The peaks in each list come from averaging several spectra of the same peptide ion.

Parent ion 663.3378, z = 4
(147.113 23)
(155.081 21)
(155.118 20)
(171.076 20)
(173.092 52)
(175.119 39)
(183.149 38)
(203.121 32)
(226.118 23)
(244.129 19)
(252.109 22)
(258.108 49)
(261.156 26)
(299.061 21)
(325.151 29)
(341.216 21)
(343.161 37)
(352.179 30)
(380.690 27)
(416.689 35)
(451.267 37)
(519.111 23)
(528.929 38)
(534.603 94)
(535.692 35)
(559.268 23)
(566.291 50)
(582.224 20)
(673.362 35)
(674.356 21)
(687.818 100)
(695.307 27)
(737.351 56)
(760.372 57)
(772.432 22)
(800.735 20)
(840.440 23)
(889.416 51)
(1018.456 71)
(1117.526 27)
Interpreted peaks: 155.081 -> internal AT-H2O; 173.092 -> internal AT; 175.119 -> y1; 258.108 -> internal GAE; 352.179 -> y5 2+; 380.690 -> y6 2+; 451.267 -> y3; 534.603 -> y14 3+; 559.268 -> y9 2+; 566.291 -> y4; 687.818 -> y12 2+; 737.351 -> y13 2+; 760.372 -> y6; 889.416 -> y7; 1018.456 -> y8; 1117.526 -> y9
Call: LFAM(+15.99)ATELRKVGAEVEEGHDYIR
Chance of being right: 99%
Share of listed intensity explained: 55%; Cleavages seen: 11 of 22; Protein's organism: Escherichia coli

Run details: Organism(s): Escherichia coli. The spectra were recorded with HCD fragmentation.